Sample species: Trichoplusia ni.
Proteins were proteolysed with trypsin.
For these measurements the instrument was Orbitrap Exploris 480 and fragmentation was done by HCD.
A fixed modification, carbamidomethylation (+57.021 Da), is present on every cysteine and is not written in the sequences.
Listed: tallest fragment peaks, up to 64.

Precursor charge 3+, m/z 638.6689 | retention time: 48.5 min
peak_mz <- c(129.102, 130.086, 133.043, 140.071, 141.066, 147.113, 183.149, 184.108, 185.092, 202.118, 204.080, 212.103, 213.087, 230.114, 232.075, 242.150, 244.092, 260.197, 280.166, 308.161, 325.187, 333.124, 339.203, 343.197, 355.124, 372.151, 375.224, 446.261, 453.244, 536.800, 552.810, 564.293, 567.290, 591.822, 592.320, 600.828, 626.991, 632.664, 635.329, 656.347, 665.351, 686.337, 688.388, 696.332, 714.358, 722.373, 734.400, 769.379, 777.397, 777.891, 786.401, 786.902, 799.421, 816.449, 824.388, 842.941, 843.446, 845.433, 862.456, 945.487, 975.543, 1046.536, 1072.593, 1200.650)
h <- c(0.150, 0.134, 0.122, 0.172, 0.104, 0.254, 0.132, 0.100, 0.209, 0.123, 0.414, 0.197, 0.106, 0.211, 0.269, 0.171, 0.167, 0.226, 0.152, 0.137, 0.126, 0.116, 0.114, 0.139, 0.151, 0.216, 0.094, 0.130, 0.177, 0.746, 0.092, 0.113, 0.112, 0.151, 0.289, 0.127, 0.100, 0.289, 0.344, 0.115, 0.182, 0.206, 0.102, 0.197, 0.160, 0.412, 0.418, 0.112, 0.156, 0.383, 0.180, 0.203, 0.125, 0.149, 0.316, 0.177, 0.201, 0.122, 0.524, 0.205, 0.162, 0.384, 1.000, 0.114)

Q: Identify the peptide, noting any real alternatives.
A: QTLQNEQPLQVARCTK
Probability: 99%

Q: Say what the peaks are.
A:
147.11: y1
564.29: y4
635.33: y5
734.40: y6
862.46: y7
975.54: y8
1072.59: y9
536.80: y9^2+
1200.65: y10
600.83: y10^2+
665.35: y11^2+
722.37: y12^2+
786.40: y13^2+
842.94: y14^2+
230.11: b2
343.20: b3
129.10: y1-H2O
130.09: y1-NH3
845.43: y7-NH3
591.82: y10-H2O^2+
592.32: y10-NH3^2+
656.35: y11-H2O^2+
777.40: y13-H2O^2+
777.89: y13-NH3^2+
212.10: b2-H2O
213.09: b2-NH3
325.19: b3-H2O
453.24: b4-H2O
567.29: b5-H2O
696.33: b6-H2O
824.39: b7-H2O
202.12: a2
632.66: precursor-H2O^3+
242.15: int(LQ)
244.09: int(NE)
339.20: int(QPL)
372.15: int(QNE)
133.04: C(cam) immonium
786.90: y13^2+ M+1
843.45: y14^2+ M+1

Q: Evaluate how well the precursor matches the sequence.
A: Error +3.1 ppm vs. calculated m/z 638.6669.

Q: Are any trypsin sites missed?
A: n = 1; after R13.

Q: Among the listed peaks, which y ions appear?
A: y1, y4, y5, y6, y7, y8, y9, y10, y11, y12, y13 and y14.

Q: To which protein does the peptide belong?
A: 26S proteasome regulatory subunit 7 (LOC113499378, A0A7E5W5Z7), residues 86 to 101.